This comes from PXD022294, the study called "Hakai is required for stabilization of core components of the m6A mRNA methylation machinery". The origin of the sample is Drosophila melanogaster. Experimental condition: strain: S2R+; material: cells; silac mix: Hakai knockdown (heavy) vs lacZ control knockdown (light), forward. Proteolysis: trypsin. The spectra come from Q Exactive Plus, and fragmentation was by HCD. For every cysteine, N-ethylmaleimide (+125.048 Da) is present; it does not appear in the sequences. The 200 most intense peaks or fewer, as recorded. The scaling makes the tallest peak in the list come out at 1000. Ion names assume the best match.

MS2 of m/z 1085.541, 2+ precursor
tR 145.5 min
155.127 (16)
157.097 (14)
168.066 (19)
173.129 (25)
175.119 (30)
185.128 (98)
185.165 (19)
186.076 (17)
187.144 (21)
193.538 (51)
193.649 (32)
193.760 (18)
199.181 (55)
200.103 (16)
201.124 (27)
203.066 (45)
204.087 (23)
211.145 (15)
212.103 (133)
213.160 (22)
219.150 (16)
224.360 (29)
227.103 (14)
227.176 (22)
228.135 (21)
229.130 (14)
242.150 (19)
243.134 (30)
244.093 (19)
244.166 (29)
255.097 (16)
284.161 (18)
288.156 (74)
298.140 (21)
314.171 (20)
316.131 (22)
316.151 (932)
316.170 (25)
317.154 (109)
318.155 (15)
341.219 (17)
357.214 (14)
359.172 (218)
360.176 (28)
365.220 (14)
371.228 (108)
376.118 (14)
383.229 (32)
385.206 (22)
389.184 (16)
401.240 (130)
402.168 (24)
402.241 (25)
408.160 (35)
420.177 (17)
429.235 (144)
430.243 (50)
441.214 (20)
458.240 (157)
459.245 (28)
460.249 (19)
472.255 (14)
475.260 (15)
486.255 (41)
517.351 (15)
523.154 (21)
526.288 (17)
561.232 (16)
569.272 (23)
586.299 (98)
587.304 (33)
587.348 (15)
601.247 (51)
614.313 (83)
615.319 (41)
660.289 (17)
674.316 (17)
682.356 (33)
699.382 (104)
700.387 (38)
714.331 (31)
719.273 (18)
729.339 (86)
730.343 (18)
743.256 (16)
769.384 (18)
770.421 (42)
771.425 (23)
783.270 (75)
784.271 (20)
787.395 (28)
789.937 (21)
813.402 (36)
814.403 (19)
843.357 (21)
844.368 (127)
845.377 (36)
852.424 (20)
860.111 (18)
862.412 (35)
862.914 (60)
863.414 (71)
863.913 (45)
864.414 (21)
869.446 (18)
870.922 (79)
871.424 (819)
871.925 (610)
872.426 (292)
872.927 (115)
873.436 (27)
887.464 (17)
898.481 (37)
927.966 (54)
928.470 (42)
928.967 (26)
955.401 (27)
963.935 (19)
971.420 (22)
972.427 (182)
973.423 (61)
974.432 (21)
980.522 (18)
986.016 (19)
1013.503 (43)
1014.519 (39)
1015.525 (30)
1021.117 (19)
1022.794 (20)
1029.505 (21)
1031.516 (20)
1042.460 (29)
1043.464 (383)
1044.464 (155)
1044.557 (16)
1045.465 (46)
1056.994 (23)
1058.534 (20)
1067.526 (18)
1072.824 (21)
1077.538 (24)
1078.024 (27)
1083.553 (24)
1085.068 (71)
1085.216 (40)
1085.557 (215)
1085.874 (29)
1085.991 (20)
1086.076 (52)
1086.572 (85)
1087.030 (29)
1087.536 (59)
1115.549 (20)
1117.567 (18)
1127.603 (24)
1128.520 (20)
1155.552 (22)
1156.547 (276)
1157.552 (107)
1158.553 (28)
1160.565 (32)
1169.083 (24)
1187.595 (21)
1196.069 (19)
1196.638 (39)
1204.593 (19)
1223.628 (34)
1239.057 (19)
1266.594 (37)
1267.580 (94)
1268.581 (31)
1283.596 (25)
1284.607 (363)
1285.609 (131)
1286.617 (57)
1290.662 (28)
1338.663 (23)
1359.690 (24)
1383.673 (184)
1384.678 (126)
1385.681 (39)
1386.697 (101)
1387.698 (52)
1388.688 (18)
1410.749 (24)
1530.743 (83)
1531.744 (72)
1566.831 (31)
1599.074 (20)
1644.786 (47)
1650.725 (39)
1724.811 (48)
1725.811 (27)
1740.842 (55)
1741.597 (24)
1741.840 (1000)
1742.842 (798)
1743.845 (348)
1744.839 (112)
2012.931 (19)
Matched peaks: 185.128 y1 +R(+10), 371.228 y3 +SV, 486.255 y4 +D, 614.313 y5 +Q, 729.339 y6 +D, 844.368 y7 +D, 972.427 y8 +Q, 1043.464 y9 +A, 1156.547 y10 +L, 1284.607 y11 +Q, 1383.673 y12 +V, 1530.743 y13 +F, 1644.786 y14 +N, 1741.840 y15 +P, 871.424 y15++, 927.966 y16++ +I, 203.066 b2 +SD, 316.151 b3 +L, 429.235 b4 +I, 526.288 b5 +P, 787.395 b7 +NF, 1014.519 b9 +VQ, 1127.603 b10 +L, 955.401 y8-NH3, 1266.594 y11-H2O, 1267.580 y11-NH3, 1724.811 y15-NH3, 862.412 y15-H2O++, 862.914 y15-NH3++, 298.140 b3-H2O, 769.384 b7-H2O, 869.446 b8-NH3, 288.156 a3, 401.240 a4, 199.181 internal LI-CO, 200.103 internal AQ, 211.145 internal IP, 212.103 internal PN, 227.176 internal LI, 228.135 internal VQ, 242.150 internal QL, 244.093 internal QD, 341.219 internal VQL, 359.172 internal PNF, 458.240 internal PNFV, 472.255 internal IPNF, 586.299 internal PNFVQ, 699.382 internal PNFVQL, 317.154 b3 isotope, 318.155 b3 2nd isotope, 360.176 internal PNF isotope, 402.241 a4 isotope, 459.245 internal PNFV isotope, 587.304 internal PNFVQ isotope, 615.319 y5 isotope, 700.387 internal PNFVQL isotope, 730.343 y6 isotope, 845.377 y7 isotope, 863.414 y15-NH3++ isotope, 863.913 y15-NH3++ 2nd isotope, 864.414 y15-NH3++ 3rd isotope, 871.925 y15++ isotope, 872.426 y15++ 2nd isotope, 872.927 y15++ 3rd isotope, 928.470 y16++ isotope, 928.967 y16++ 2nd isotope, 973.423 y8 isotope, 974.432 y8 2nd isotope, 1015.525 b9 isotope, 1044.464 y9 isotope, 1045.465 y9 2nd isotope, 1157.552 y10 isotope, 1158.553 y10 2nd isotope, 1268.581 y11-NH3 isotope, 1285.609 y11 isotope, 1286.617 y11 2nd isotope, 1384.678 y12 isotope, 1385.681 y12 2nd isotope, 1531.744 y13 isotope, 1725.811 y15-NH3 isotope, 1742.842 y15 isotope, 1743.845 y15 2nd isotope, 1744.839 y15 3rd isotope
ID: SDLIPNFVQLAQDDQDSVR(+10)
Chance of being right: 99%
Also possible: -
Modifications: a heavy SILAC label on R19; Chemical formula: C86[13C]6H146N22[15N]4O34; Bond coverage: 16 of 18; Source protein: Serine/threonine-protein phosphatase PP2A 65 kDa regulatory subunit (Pp2A-29B, P36179); Position in protein: 205-223; Taxon: Drosophila melanogaster; Order not fixed by the main ion series: S1-D2, S17-V18